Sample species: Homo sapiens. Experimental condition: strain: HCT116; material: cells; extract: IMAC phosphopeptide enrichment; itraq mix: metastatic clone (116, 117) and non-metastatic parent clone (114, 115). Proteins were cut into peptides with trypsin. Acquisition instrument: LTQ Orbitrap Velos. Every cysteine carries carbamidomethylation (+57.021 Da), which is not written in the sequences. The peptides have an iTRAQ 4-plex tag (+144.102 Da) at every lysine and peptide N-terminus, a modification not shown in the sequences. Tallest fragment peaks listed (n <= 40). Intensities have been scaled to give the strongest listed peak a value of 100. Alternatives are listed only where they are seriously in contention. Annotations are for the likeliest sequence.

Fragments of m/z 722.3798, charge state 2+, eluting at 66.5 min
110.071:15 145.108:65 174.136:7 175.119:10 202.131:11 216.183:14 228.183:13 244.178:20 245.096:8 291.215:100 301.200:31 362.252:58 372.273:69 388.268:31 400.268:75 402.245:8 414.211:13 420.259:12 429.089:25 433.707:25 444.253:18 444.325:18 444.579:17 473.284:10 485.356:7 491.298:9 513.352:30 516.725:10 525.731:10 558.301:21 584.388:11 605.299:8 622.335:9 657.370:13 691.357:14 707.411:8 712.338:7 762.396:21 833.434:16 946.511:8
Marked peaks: {"291.215": "y1", "362.252": "y2", "491.298": "y3", "622.335": "y4", "244.178": "b1", "301.200": "b2", "400.268": "b3", "513.352": "b4", "584.388": "b5", "473.284": "y3-H2O", "691.357": "y5-H3PO4", "762.396": "y6-H3PO4", "833.434": "y7-H3PO4", "946.511": "y8-H3PO4", "216.183": "a1", "372.273": "a3", "485.356": "a4", "145.108": "tag ion"}
Sequence: VGVLAAS[Phospho]MEAK
Confidence in the match: 99%
Theoretical neutral mass: 1442.7448 Da; Matched intensity: 65%; Bonds covered: 9 of 10; Species: Homo sapiens